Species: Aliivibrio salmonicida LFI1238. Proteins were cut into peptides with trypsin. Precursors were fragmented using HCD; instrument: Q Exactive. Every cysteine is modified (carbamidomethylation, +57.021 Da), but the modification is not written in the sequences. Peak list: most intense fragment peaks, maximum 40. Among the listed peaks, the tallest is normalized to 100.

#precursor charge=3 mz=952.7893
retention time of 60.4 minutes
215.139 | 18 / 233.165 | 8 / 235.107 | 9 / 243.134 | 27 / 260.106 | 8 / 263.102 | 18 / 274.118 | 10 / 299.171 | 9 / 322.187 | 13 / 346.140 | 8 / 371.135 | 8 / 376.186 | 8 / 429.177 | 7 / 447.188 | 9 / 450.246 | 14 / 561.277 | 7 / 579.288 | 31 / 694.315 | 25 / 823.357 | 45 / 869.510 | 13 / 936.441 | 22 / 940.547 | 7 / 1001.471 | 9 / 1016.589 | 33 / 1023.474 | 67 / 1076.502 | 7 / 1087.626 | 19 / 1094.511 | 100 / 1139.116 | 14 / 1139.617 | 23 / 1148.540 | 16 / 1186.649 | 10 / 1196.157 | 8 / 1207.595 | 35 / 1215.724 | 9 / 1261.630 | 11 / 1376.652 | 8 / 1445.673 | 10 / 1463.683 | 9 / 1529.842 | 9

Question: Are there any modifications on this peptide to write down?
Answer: None to report.

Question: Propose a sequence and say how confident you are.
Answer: LEMQGDKQAFIDSWIASLEDEQFR, 0.99

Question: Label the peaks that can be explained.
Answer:
1094.511: y9
1023.474: y8
823.357: y6
1207.595: y10
579.288: y4
243.134: b2
694.315: y5
936.441: y7
215.139: a2
1148.540: b10
450.246: y3
322.187: y2
1261.630: b11
274.118: internal SW
1445.673: b13-H2O
1001.471: b9
1463.683: b13
376.186: internal FID
260.106: internal MQ
1376.652: b12
1076.502: y9-H2O
561.277: y4-H2O

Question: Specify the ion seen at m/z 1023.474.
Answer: The ion y8 accounts for m/z 1023.474: the last 8 residues (SLEDEQFR), charge 1+.

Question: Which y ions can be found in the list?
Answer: y2, y3, y4, y5, y6, y7, y8, y9 and y10.

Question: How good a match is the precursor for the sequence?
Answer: Error +0.9 ppm vs. calculated m/z 952.7885.

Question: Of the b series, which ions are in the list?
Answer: b2, b9, b10, b11, b12 and b13.